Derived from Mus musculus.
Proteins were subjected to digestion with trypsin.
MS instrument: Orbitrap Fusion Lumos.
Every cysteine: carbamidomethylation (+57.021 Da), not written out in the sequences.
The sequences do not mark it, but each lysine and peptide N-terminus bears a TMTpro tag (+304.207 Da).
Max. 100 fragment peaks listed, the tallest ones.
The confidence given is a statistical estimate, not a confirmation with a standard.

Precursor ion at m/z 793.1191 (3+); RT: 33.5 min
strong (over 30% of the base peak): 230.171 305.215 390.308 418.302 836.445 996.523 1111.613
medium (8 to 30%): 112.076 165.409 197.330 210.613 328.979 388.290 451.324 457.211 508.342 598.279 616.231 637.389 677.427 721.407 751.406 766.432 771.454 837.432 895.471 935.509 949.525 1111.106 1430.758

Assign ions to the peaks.
tag ion	305.215
a1+	390.308
b1+	418.302
y1+	451.324
y2+	508.342
y3+	637.389
b4+	721.407
y4+	766.432
y8++	771.454
b5+	836.445
y5+	895.471
b11++	935.509
b6+	949.525
y6+	996.523

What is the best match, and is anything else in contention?
LSTDDLKTEEEGK
Confidence: confident, 99%
Other contenders: none